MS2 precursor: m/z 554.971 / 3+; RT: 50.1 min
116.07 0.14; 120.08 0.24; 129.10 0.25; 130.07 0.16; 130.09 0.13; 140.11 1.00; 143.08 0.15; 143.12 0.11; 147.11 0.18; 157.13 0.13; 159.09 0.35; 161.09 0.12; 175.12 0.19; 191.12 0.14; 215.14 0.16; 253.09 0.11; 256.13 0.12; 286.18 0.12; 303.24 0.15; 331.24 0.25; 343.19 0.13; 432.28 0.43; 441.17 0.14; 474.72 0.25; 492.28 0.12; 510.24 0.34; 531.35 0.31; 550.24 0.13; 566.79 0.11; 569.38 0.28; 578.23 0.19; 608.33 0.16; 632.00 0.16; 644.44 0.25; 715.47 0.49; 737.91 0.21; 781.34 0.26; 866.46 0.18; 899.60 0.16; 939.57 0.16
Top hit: STHDHWK[Propionyl]ALVTK[Propionyl]K, 90%
Formula: C76H119N21O21; Calculated mass: 1661.8889 Da; Intensity explained: 54%; Cleavages seen: 10 of 12; Neutral mass: 1661.891 Da
Ions assigned: {"147.11": "y1 +K", "331.24": "y2 +K[Propionyl]", "432.28": "y3 +T", "531.35": "y4 +V", "644.44": "y5 +L", "715.47": "y6 +A", "899.60": "y7 +K[Propionyl]", "737.91": "y11(2+)", "492.28": "y11(3+)", "441.17": "b4", "578.23": "b5 +H", "474.72": "b7(2+) +WK[Propionyl]", "510.24": "b8(2+) +A", "566.79": "b9(2+) +L", "129.10": "y1-H2O", "130.09": "y1-NH3", "161.09": "a2", "550.24": "a5", "253.09": "internal HD", "286.18": "internal TK[Propionyl]", "159.09": "immonium W"}

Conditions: This one is from Homo sapiens. Experimental condition: strain: U2OS; material: cells (histone gel bands from total extract). The digesting enzyme was trypsin. Fragmentation: HCD; instrument: Q Exactive HF.